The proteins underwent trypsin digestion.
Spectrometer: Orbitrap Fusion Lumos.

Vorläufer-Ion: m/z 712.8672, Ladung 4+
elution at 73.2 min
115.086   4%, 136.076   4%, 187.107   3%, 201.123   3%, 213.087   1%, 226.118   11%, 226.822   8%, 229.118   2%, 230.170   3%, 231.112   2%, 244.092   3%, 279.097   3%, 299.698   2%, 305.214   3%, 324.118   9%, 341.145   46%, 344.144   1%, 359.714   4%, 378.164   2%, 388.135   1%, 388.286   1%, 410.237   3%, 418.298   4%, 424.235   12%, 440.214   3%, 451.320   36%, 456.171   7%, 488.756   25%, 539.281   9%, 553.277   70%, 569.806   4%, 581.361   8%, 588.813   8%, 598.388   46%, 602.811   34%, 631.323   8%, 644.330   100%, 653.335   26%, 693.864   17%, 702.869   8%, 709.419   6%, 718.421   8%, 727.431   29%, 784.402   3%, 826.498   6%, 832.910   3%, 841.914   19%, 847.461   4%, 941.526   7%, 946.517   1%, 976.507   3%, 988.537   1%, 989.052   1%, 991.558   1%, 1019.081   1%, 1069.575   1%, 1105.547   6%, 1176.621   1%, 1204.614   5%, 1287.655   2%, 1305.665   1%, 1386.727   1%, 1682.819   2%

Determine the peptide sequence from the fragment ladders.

The precursor at m/z 712.8672 with charge 4+ has a neutral mass of 2847.440 Da.

y ladder as read from the C-terminus, with water plus a proton (19.018) as the base:
y1 451.320: +432.302 = K(+304.21)
y2 598.388: +147.068 = F
y3 727.431: +129.043 = E
y4 826.498: +99.067 = V
y5 941.526: +115.028 = D
y6 1069.575: +128.049 = Q
Gap from the last y ion to MH+: 1778.87 = an open gap

b series read N-terminus first; origin at a proton (1.007):
b1 418.298: +417.291 = L/I with the terminal +304.21
b2 581.361: +163.063 = Y
b3 718.421: +137.060 = H
b4 847.461: +129.040 = E
b5 976.507: +129.046 = E
b6 1105.547: +129.040 = E
b7 1204.614: +99.067 = V
b8 1305.665: +101.051 = T
b? 1682.819: +377.154 = an open gap

Across the two ladders, b 1682.819 to the complement of y 1069.575: 97.06 = P

Sequence with mass gaps: [TMTpro]-LYHEEEVT[gap 377.154]PQDVEFK[TMTpro]. Read L as L or I.

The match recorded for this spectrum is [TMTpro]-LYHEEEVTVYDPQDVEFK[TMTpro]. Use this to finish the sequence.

Gap 377.154 -> VYD (377.159)
Calculated mass 2847.446 Da; observed 2847.440 Da.

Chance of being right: 99%
Labelled peaks: Y immonium 136.076, internal-VT 201.123, internal-DP 213.087, internal-PQ 226.118, internal-EV 229.118, internal-QD 244.092, internal-YD 279.097, y2 2+ 299.698, cleaved tag 305.214, internal-DPQ 341.145, internal-DVE 344.144, b3 2+ 359.714, internal-VYD 378.164, internal-EEE 388.135, b1 418.298, b4 2+ 424.235, internal-PQDV 440.214, y1 451.320, internal-DPQD 456.171, b5 2+ 488.756, b6 2+ 553.277, b2 581.361, y2 598.388, b7 2+ 602.811, b8-H2O 2+ 644.330, b8 2+ 653.335, b9-H2O 2+ 693.864, b9 2+ 702.869, y3-H2O 709.419, b3 718.421, y3 727.431, b10 2+ 784.402, y4 826.498, b11-H2O 2+ 832.910, b11 2+ 841.914, b4 847.461, y5 941.526, b5 976.507, y6 1069.575, b6 1105.547, a7 1176.621, b7 1204.614, b8-H2O 1287.655, b8 1305.665, b9-H2O 1386.727, b11 1682.819